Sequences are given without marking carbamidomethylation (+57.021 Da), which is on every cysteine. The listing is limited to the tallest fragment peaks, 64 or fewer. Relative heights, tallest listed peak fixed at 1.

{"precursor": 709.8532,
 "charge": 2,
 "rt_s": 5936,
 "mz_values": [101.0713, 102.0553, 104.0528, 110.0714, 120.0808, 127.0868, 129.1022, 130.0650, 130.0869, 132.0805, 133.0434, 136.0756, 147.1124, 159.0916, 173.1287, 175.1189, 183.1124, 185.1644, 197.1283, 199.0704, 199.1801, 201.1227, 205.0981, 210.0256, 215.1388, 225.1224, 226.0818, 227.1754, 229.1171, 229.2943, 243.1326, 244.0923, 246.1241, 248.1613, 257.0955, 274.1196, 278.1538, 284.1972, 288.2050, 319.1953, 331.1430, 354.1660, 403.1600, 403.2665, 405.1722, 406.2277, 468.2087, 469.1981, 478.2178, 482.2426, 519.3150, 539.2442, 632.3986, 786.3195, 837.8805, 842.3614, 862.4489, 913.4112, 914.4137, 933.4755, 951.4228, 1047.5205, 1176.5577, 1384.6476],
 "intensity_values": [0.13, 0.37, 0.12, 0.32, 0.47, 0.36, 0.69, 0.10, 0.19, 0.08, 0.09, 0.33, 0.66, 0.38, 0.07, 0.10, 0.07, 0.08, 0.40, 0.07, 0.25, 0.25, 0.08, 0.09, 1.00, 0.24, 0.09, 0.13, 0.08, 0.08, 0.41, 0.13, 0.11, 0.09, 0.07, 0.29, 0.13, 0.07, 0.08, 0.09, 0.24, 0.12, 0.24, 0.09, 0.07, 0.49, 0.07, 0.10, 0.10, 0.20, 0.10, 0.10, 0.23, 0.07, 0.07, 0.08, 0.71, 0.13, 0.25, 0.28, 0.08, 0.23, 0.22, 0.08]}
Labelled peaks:
147.1124  y1
248.1613  y2
319.1953  y3
406.2277  y4
519.3150  y5
632.3986  y6
862.4489  y8
933.4755  y9
1047.5205  y10
1176.5577  y11
243.1326  b2
129.1022  y1-H2O
130.0869  y1-NH3
225.1224  b2-H2O
354.1660  b3-H2O
468.2087  b4-H2O
469.1981  b4-NH3
539.2442  b5-H2O
102.0553  a1
215.1388  a2
173.1287  LS-CO internal
183.1124  LS-H2O internal
199.1801  LL-CO internal
201.1227  LS internal
226.0818  EN-H2O internal
227.1754  LL internal
229.1171  DL internal
244.0923  EN internal
ID: ELENAN(+0.98)DLLSATK
Confidence: confident
Mods: deamidation on N6; Precursor mass error: -1.3 ppm; Matched intensity: 57%; From protein: Nucleoprotein TPR (TPR, P12270); Species: Homo sapiens; Observed mass: 1417.692 Da; Order not shown by the fragments: E1-L2, N6-D7

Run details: organism=Homo sapiens. Recorded for this sample: strain: LoVo. The protease used was trypsin. The experiment used HCD for fragmentation.